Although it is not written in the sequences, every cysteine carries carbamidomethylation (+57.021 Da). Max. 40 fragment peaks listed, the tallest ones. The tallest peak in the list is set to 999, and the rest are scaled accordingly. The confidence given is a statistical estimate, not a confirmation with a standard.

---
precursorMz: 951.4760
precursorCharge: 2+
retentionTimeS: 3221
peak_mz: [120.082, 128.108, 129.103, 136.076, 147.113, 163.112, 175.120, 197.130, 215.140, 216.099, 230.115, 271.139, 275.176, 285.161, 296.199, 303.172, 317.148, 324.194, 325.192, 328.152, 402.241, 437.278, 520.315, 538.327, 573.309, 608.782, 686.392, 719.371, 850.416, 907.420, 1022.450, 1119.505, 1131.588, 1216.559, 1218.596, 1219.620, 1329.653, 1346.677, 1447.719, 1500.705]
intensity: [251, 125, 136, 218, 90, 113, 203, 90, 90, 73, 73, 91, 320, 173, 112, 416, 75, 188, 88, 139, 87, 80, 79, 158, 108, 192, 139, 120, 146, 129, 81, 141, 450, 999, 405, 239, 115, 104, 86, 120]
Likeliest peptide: (+42.01)-LFVGNLPPDITEEEMR 85%
Theoretical neutral mass: 1900.9241 Da | Error: +7.0 ppm | Intensity explained: 55% | Taxon: Homo sapiens | Order not fixed by the main ion series: L1-F2, G4-N5, I10-M15
Fragment ions: 1216.559 -> y10, 303.172 -> b2, 275.176 -> a2, 120.082 -> imm F, 175.120 -> y1, 608.782 -> y10^2, 285.161 -> b2-H2O, 1119.505 -> y9, 686.392 -> b6, 907.420 -> y7, 128.108 -> a1, 1500.705 -> y13, 1329.653 -> y11, 573.309 -> b5, 215.140 -> int IT, 197.130 -> int IT-H2O, 325.192 -> int NLP, 402.241 -> b3, 1022.450 -> y8

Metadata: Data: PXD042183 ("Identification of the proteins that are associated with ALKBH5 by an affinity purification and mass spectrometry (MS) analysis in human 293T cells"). Source species: Homo sapiens. Conditions of this sample: strain: HEK293T; material: nuclear extract; genotype: overexpression of HA-tagged ALKBH5; treatment: anti-HA affinity purification (bait HA-ALKBH5); medium: DMEM with 10% fetal bovine serum; extract: anti-HA immunoprecipitate, in-gel. Proteins were cut into peptides with trypsin. The peptide ions were fragmented by HCD; the mass spectrometer was Q Exactive.